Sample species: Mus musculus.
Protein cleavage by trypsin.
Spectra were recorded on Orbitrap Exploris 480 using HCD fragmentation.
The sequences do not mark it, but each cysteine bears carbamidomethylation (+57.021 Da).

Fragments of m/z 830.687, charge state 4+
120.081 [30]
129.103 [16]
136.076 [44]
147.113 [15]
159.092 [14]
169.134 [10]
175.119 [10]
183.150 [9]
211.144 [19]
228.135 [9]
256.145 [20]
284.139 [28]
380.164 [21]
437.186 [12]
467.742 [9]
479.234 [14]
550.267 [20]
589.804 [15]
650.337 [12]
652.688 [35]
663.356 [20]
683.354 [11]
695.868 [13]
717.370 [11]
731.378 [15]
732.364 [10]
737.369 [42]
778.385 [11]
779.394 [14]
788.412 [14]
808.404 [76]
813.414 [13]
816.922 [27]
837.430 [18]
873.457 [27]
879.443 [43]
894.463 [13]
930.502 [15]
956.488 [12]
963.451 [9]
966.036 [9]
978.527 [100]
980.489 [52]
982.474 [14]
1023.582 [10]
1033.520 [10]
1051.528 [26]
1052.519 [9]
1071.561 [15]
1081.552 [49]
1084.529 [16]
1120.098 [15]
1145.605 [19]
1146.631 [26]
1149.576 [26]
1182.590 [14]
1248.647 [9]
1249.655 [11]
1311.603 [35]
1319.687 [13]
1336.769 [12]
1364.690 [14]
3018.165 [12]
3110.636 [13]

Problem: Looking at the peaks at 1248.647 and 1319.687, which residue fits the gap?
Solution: They sit 71.040 apart, and that matches alanine (A) (residue mass 71.037).

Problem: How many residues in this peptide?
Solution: Length: 31 residues.

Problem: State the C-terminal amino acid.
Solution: Arginine, i.e. R.

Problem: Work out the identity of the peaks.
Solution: y1 +R at 175.119, y10 at 1149.576, y11 +V at 1248.647, y12 +A at 1319.687, y13^2+ +A at 695.868, y15^2+ +NA at 788.412, y16^2+ +G at 816.922, y17^2+ +I at 873.457, y19^2+ +PL at 978.527, y19^3+ at 652.688, y20^2+ +W at 1071.561, y21^2+ +P at 1120.098, b6 at 683.354, b8 +PG at 837.430, b9^2+ +P at 467.742, b10 +F at 1081.552, b11^2+ +P at 589.804, b12 +W at 1364.690, b13^2+ +P at 731.378, y16-NH3^2+ at 808.404, b14-NH3^2+ at 779.394, b18-H2O^2+ at 956.488, int PL-CO at 183.150, int PL at 211.144, int AVG at 228.135, int PW-CO at 256.145, int PW at 284.139, immonium F at 120.081, immonium Y at 136.076, immonium W at 159.092, y11 M+1 at 1249.655

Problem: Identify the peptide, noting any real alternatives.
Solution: KPWSSPPGPFPWPLIGNAAAVGQASHLYFAR
Reliability: secure, 99%
Alternative assignments: n/a